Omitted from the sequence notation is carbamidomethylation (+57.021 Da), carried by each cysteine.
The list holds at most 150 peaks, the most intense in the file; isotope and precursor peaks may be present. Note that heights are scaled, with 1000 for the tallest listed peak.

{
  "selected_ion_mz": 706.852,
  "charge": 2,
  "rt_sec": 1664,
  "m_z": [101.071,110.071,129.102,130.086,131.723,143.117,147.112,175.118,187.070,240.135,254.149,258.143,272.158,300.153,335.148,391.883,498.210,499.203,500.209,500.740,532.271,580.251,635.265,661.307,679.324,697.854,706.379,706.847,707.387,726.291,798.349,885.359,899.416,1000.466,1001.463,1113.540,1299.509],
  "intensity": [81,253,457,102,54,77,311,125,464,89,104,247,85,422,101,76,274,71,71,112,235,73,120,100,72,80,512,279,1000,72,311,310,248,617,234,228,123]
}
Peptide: EGIITTHEQEQK, probability 99%
Monoisotopic mass: 1411.6943 Da
Backbone bonds with an ion: 7 of 11
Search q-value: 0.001
Protein: TRAP1 (MEDL_12079, A0A8S3QNR0)
Neutral mass: 1411.689 Da
Order not shown by the fragments: E1-G2, T6-H7, Q9-Q11
Peak labels: 101.071 -> immonium Q | 110.071 -> immonium H | 129.102 -> y1-H2O | 130.086 -> y1-NH3 | 147.112 -> y1 | 187.070 -> b2 | 258.143 -> y2-NH3 | 272.158 -> a3 | 300.153 -> b3 | 500.740 -> y8^2+ | 532.271 -> y4 | 661.307 -> y5 | 697.854 -> precursor-H2O^2+ | 706.847 -> precursor^2+ | 899.416 -> y7 | 1000.466 -> y8 | 1001.463 -> y8 isotope | 1113.540 -> y9

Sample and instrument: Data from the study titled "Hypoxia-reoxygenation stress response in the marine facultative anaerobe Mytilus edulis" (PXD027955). The sample analysed here came from Mytilus edulis. Sample conditions: material: digestive gland mitochondria; extract: phosphoprotein enrichment; treatment: normoxic control. Protein cleavage by trypsin. MS instrument: Q Exactive.